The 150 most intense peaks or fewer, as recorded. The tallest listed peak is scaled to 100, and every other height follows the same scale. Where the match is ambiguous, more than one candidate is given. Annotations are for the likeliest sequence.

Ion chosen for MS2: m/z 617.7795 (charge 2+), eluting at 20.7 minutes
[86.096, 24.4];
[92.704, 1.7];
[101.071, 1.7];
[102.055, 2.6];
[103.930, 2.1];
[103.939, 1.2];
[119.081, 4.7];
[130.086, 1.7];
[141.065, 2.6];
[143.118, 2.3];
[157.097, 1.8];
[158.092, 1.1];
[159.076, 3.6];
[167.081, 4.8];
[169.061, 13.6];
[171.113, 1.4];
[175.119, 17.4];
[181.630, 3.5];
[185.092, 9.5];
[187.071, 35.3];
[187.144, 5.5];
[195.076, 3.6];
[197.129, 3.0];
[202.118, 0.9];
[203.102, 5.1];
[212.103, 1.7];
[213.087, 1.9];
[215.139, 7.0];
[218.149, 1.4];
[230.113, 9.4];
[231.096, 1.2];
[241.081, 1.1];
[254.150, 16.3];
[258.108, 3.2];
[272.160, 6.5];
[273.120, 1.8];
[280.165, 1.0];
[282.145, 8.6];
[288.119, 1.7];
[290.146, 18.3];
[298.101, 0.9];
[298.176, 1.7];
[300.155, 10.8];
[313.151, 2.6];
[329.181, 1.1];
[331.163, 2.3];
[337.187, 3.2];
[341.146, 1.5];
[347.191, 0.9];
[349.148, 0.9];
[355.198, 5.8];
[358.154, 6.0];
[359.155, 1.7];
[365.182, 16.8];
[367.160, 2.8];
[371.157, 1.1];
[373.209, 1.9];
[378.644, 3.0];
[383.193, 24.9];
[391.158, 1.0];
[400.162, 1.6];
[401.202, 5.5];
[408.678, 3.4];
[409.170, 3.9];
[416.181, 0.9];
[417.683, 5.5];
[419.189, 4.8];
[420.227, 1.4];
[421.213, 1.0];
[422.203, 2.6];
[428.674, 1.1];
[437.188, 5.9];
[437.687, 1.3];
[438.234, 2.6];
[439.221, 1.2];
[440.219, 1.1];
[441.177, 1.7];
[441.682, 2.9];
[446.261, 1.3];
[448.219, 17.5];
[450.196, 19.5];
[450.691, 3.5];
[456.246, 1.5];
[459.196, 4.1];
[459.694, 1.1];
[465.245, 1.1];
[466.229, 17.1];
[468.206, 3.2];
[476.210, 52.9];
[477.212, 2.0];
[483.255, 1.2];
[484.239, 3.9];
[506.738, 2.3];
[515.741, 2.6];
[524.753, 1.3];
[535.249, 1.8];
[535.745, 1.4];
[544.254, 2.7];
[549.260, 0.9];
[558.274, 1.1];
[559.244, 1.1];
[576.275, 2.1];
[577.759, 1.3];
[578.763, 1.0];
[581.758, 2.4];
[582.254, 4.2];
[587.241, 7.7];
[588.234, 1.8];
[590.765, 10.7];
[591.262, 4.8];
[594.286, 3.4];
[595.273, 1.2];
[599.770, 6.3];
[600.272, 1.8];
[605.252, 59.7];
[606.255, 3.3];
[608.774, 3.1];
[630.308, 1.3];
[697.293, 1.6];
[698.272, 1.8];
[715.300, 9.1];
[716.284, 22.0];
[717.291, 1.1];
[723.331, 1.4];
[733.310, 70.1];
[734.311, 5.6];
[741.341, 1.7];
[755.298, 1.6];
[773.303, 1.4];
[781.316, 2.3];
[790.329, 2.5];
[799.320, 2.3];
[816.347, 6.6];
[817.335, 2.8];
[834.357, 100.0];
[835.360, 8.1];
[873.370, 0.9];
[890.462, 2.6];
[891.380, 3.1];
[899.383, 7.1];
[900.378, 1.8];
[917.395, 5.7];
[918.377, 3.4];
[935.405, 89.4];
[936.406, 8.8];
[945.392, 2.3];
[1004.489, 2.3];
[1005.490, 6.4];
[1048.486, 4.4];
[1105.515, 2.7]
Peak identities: Imm-L/I (86.096); Imm-Q (101.071); a1 (102.055); int. GL-CO (143.118); y1-NH3 (158.092); a2 (159.076); b2-H2O (169.061); int. GL (171.113); y1 (175.119); int. TT-H2O (185.092); b2 (187.071); int. LT-CO (187.144); int. LT-H2O (197.129); int. TQ-CO (202.118); int. TT (203.102); int. TQ-H2O (212.103); int. LT (215.139); int. TQ (230.113); int. QE (258.108); a3 (272.160); y2-NH3 (273.120); b3-H2O (282.145); y2 (290.146); b3 (300.155); int. TTQ-H2O (313.151); int. TTQ (331.163); int. TQE-H2O (341.146); y6-H2O(2+) (358.154); int. TQE (359.155); y6(2+) (367.160); a4 (373.209); b4-H2O (383.193); b4 (401.202); y7-H2O(2+) (408.678); y7-NH3(2+) (409.170); y7(2+) (417.683); y3 (419.189); y8-H2O(2+) (459.196); y8-H2O(2+) isotope (459.694); y8(2+) (468.206); y4 (476.210); y4 isotope (477.212); b5-H2O (484.239); y9-H2O(2+) (515.741); y9(2+) (524.753); y10-H2O(2+) (544.254); y5-H2O (587.241); y5 (605.252); y5 isotope (606.255); parent-H2O(2+) (608.774); b6 (630.308); y6-H2O (715.300); y6-NH3 (716.284); y6-NH3 isotope (717.291); y6 (733.310); y6 isotope (734.311); b7-H2O (741.341); y7-H2O (816.347); y7-NH3 (817.335); y7 (834.357); y7 isotope (835.360); y8-H2O (917.395); y8-NH3 (918.377); y8 (935.405); y8 isotope (936.406); y9 (1048.486); y10 (1105.515)
Best hit: EGLTTQEGEDR
Chance of being right: 99%
Modifications: none; Chemical formula: C48H79N15O23; Bonds covered: 10 of 10; Precursor neutral mass: 1233.544 Da; Residues whose order the peaks leave open: none

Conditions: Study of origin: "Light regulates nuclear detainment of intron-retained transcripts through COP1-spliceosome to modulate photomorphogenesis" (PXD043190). The sample material stems from Arabidopsis thaliana. Digestion protease: trypsin. The fragmentation method was HCD, and the measurements were made on Orbitrap Fusion.